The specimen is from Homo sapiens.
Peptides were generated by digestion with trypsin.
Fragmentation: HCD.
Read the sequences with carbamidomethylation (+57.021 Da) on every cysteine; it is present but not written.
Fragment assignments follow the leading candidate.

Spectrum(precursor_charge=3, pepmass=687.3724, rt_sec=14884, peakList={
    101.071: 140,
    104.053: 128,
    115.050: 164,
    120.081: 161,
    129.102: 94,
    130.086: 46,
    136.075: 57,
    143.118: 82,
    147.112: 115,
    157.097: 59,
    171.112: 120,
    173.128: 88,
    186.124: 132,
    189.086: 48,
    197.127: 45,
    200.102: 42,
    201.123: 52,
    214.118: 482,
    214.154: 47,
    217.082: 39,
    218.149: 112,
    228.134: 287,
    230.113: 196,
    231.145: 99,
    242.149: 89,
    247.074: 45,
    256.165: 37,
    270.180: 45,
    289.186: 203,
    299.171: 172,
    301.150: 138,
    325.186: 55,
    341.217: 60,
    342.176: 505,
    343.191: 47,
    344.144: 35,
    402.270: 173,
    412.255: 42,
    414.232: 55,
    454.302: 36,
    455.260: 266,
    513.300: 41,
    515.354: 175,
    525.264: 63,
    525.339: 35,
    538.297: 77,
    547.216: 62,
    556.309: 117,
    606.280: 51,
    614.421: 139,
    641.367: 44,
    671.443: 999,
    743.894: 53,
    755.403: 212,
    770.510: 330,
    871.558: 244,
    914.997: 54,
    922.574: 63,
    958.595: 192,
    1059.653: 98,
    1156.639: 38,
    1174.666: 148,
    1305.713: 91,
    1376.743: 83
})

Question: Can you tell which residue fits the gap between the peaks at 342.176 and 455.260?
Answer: Between the peaks lies a gap of 113.084, matching leucine or isoleucine (L/I), for which the residue mass is 113.084.

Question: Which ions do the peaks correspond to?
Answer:
101.071 → Q immonium
104.053 → M immonium
115.050 → b(1)
129.102 → y(1)-H2O
130.086 → y(1)-NH3
147.112 → y(1)
157.097 → int VG
186.124 → a(2)
189.086 → int TS
200.102 → int QA
201.123 → y(2)-NH3
214.118 → b(2)
214.154 → int QL-CO
217.082 → int DT
218.149 → y(2)
228.134 → int VQ
230.113 → int TQ
242.149 → int QL
247.074 → int MD
256.165 → int VGV
270.180 → int GVL
289.186 → y(3)
301.150 → int TQA
341.217 → int VQL
342.176 → b(3)
402.270 → y(4)
414.232 → int LTQA
455.260 → b(4)
515.354 → y(5)
538.297 → b(5)-H2O
556.309 → b(5)
614.421 → y(6)
671.443 → y(7)
743.894 → y(15)-H2O++
755.403 → b(7)
770.510 → y(8)
871.558 → y(9)
914.997 → y(18)-H2O++
958.595 → y(10)
1174.666 → y(12)
1305.713 → y(13)
1376.743 → y(14)

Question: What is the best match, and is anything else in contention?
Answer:
* [+43.0058]-AVQLTQAMDTSTVGVLLAAK - 99%

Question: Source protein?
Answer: Protein transport protein Sec31A (SEC31A, O94979), residues 730 to 749.